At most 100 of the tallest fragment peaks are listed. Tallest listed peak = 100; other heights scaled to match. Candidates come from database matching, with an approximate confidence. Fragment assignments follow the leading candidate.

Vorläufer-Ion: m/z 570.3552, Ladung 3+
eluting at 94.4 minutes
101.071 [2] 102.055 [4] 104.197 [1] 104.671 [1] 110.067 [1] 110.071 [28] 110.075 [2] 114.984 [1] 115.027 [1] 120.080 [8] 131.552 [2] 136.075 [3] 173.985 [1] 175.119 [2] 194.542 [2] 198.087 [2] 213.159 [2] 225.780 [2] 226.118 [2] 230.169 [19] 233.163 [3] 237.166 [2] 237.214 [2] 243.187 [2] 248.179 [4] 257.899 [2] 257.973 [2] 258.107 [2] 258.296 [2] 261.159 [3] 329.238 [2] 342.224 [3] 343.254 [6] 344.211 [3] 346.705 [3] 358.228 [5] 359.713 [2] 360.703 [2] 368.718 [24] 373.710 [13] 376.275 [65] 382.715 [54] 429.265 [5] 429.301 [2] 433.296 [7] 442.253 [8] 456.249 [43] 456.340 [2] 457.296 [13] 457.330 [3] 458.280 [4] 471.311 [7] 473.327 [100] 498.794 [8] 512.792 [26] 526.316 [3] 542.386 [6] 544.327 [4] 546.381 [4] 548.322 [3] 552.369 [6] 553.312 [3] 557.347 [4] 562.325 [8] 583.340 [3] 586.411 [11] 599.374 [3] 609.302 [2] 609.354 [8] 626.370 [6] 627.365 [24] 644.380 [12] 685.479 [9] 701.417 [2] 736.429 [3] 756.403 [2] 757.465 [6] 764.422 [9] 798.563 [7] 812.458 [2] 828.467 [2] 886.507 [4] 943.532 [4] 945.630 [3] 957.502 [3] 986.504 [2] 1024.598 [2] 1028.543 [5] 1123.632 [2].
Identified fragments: [(101.071, "immonium Q"), (110.071, "immonium H"), (120.080, "immonium F"), (213.159, "int. LV"), (230.169, "tag ion"), (233.163, "int. FL-CO"), (237.166, "y2++"), (261.159, "int. FL"), (358.228, "b1"), (373.710, "b5-H2O++"), (376.275, "y1"), (382.715, "b5++"), (429.265, "b2"), (456.249, "b6++"), (473.327, "y2"), (512.792, "b7++"), (526.316, "b3"), (562.325, "b8++"), (586.411, "y3"), (599.374, "a4"), (609.354, "b4-H2O"), (627.365, "b4"), (685.479, "y4"), (736.429, "a5"), (764.422, "b5"), (798.563, "y5"), (945.630, "y6")]
Interpretation: [TMT6plex]-QAPTHFLVIPK[TMT6plex]
Conf.: 99%
Elemental formula: C76[13C]8H135N17[15N]2O18
Theoretical neutral mass: 1708.0442 Da
Share of listed intensity explained: 67%
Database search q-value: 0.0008
Neutral mass: 1708.044 Da
Stretches of unproven order: none

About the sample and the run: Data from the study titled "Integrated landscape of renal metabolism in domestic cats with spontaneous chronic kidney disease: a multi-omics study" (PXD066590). Organism(s): Felis catus. The sample: material: kidney cortex. The proteins underwent trypsin digestion. Instrument of acquisition: Orbitrap Fusion Lumos.